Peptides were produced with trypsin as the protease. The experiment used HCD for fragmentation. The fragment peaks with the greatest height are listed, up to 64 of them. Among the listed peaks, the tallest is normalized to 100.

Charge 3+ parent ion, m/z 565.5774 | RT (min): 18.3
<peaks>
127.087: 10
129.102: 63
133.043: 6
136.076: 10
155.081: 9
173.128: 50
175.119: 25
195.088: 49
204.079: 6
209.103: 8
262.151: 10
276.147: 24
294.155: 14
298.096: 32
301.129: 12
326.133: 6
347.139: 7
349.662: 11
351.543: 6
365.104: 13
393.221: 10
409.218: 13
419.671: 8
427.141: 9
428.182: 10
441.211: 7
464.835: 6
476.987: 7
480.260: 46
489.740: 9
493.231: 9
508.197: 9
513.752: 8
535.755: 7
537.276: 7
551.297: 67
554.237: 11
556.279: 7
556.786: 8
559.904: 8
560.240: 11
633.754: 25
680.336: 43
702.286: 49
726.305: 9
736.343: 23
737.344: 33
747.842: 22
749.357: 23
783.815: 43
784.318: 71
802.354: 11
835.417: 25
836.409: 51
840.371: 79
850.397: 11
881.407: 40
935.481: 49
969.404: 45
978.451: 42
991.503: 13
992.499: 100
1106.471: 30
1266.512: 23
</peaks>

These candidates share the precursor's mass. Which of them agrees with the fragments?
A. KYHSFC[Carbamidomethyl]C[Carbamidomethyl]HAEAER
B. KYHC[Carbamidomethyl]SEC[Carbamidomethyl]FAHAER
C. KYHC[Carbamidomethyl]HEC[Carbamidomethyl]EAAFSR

Selected: C, KYHC[Carbamidomethyl]HEC[Carbamidomethyl]EAAFSR. Compare the matched b and y ions: 5 for A, 6 for B and 17 for C.

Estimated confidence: firm, 99%
Peak annotations:
175.119 → y1
262.151 → y2
409.218 → y3
480.260 → y4
551.297 → y5
276.147 → y5++
680.336 → y6
840.371 → y7
969.404 → y8
1106.471 → y9
1266.512 → y10
633.754 → y10++
702.286 → y11++
783.815 → y12++
726.305 → b5
428.182 → b6++
508.197 → b7++
419.671 → b6-NH3++
559.904 → prec-NH3+++
427.141 → C[Carbamidomethyl]HE internal
133.043 → imm(C(cam))
136.076 → imm(Y)
560.240 → prec-NH3+++ isotope
784.318 → y12++ isotope
Likely co-fragmented peptide: HGVVSC[Carbamidomethyl]SGVAR [z=2] - b2 195.088, b3 294.155, b4 393.221, y7 736.343, y10 991.503